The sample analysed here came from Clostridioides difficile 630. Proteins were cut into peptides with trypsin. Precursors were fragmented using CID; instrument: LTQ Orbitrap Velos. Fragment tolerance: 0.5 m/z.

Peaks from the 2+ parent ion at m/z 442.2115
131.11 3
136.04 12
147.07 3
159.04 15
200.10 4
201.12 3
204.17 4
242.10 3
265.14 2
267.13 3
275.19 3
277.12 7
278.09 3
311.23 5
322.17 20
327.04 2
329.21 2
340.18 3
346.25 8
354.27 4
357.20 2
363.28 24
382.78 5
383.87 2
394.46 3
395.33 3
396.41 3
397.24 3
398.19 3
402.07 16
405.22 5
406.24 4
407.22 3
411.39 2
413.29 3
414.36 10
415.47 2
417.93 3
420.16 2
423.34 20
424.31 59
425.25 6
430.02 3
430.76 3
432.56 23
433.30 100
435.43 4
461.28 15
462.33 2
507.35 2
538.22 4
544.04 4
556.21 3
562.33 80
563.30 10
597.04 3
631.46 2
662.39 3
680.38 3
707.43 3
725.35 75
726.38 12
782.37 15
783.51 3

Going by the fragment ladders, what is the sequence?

The precursor has m/z 442.2115 and charge 2+, which gives a neutral mass of 882.408 Da.

Take water plus a proton (19.018) as the start and read the y series from the C-terminus:
y1 147.07: +128.05 = K/Q
y2 204.17: +57.10 = G
y3 275.19: +71.02 = A
y4 346.25: +71.06 = A
y5 461.28: +115.03 = D
y6 562.33: +101.05 = T
y7 725.35: +163.02 = Y
y8 782.37: +57.02 = G
From: last y ion; to: whole peptide (MH+); difference: 101.05 = T

Starting from a proton (1.007), the b series reads from the N-terminus:
b2 159.04: +158.03 = possibly A + S, or G + T
b3 322.17: +163.13 = Y
b4 423.34: +101.17 = T
b5 538.22: +114.88 = D
b7 680.38: +142.16 = a gap consistent with A + A
Going from the last b ion to the whole peptide (MH+ minus water): 185.03 = possibly A + N, or G + K/Q

The spectrum is assigned to TGYTDAAGK, calculated mass 882.408 Da. The steps do not tell K from Q, so the letters chosen there are not shown by the ladders.

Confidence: 0.99
Peak labels:
433.30 parent-H2O++
562.33 y6
725.35 y7
363.28 y7++
322.17 b3
423.34 b4
159.04 b2
782.37 y8
461.28 y5
136.04 imm. Y
726.38 y7 isotope
563.30 y6 isotope
346.25 y4
405.22 b4-H2O
538.22 b5
204.17 y2
680.38 b7
147.07 y1
662.39 b7-H2O
783.51 y8 isotope
131.11 a2
707.43 y7-H2O
275.19 y3
329.21 y4-NH3
462.33 y5 isotope